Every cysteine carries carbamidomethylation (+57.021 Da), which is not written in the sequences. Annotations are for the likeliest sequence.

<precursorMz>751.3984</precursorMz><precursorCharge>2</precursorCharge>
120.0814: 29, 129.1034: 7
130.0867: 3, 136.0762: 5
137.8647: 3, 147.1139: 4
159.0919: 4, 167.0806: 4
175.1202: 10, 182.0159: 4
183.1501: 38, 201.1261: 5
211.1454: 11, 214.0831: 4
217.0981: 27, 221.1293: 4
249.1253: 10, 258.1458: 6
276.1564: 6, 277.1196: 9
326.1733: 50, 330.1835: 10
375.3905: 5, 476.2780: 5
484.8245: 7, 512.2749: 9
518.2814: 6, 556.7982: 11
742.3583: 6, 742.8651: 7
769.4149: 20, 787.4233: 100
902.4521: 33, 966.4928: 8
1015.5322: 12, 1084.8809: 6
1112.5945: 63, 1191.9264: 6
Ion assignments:
787.4233  y7
1112.5945  y10
326.1733  internal PLD
183.1501  internal IP-CO
902.4521  y8
120.0814  imm. F
769.4149  y7-H2O
1015.5322  y9
556.7982  y10++
211.1454  internal IP
249.1253  a2
512.2749  internal PTALE
277.1196  b2
966.4928  b9-H2O
129.1034  y1-H2O
276.1564  y2
518.2814  y4
258.1458  y2-H2O
201.1261  internal SI
147.1139  y1
130.0867  y1-NH3
Shortlist:
1) (+42.01)-FSIPLDPTALEEK (0.99)
Chemical formula: C69H108N14O23
Theoretical neutral mass: 1500.7712 Da
Matched intensity: 79%
Backbone bonds with an ion: 8 of 12
From protein: Synaptotagmin-12 (SYT12, Q8IV01)
Position in protein: 221-233
Species: Homo sapiens

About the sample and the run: The sample comes from Homo sapiens. Cleaved with trypsin. Precursors were fragmented using HCD.